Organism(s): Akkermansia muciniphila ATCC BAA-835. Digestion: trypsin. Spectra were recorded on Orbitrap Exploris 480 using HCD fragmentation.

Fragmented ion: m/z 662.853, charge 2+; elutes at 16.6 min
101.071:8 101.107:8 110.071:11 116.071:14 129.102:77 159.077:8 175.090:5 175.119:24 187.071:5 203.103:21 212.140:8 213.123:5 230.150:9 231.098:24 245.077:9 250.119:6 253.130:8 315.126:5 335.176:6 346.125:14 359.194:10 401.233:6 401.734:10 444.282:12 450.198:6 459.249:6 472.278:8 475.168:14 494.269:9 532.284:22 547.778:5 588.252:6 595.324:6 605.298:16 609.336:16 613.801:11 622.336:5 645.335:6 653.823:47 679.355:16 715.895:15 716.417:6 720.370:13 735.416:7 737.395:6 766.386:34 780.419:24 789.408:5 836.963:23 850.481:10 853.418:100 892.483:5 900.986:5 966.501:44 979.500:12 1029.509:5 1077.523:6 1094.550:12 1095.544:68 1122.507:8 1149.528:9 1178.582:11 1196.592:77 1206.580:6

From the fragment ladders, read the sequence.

The neutral mass is 1323.691 Da for the 2+ precursor at m/z 662.853.

y series, C-terminal residue first, counted from water plus a proton (19.018):
y1 175.119: +156.101 = R
y 532.284: +357.165 = unidentified residues
y 679.355: +147.071 = F
y 766.386: +87.031 = S
y 853.418: +87.032 = S
y 966.501: +113.083 = L/I
y 1095.544: +129.043 = E
y 1196.592: +101.048 = T
From the final y ion to the full peptide (MH+): 128.11 = K

Stepping through the b ions from the N-terminus, beginning from a proton (1.007):
b2 230.150: +229.143 = tentatively K + T, order unknown
b3 359.194: +129.044 = E
b4 472.278: +113.084 = L/I

What the steps support is KTELSSF<357.165>R; they leave the rest open. L is written for L/I.

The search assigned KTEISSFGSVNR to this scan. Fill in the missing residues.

357.165: GSVN, 357.165 by calculation
Whole peptide: calculated 1323.678 Da, measured 1323.691.

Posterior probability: 0.90
Explained peaks: [(175.119, "y1"), (532.284, "y5"), (679.355, "y6"), (766.386, "y7"), (853.418, "y8"), (966.501, "y9"), (1095.544, "y10"), (1196.592, "y11"), (230.150, "b2"), (359.194, "b3"), (472.278, "b4"), (1178.582, "y11-H2O"), (212.140, "b2-H2O"), (213.123, "b2-NH3"), (101.107, "a1"), (444.282, "a4"), (203.103, "TE-CO internal"), (231.098, "TE internal")]